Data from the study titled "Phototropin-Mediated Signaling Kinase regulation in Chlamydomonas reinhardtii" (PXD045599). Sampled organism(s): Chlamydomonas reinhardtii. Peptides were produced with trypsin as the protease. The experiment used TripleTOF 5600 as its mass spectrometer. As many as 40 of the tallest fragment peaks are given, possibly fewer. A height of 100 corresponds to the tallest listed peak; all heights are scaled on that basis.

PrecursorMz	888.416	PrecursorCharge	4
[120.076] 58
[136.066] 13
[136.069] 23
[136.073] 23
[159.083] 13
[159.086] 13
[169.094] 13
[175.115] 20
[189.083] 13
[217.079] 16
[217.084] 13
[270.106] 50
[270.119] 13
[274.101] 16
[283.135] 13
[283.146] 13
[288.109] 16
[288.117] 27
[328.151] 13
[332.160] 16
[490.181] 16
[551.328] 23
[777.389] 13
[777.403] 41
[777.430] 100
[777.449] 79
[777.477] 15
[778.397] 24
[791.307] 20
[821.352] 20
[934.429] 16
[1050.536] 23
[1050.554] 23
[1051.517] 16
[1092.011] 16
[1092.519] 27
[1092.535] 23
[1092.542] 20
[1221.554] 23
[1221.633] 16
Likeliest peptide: SEGDTPAYLTGEFPGDYGWDTAGLSADPETFKR (90%)
Elemental formula: C158H224N38O56 | Monoisotopic mass: 3549.5848 Da | Intensity explained: 35% | Bond coverage: 9 of 32 | Measured neutral mass: 3549.635 Da
Ion assignments:
* 189.08 = a2
* 217.08 = b2
* 274.10 = b3
* 328.15 = internal PET
* 332.16 = internal PAY
* 490.18 = b5
* 551.33 = y4
* 777.43 = y6
* 821.35 = b8
* 934.43 = b9
* 1050.54 = y9
* 1092.01 = y20²⁺
* 1092.52 = y20²⁺ isotope
* 1221.55 = y22-NH3²⁺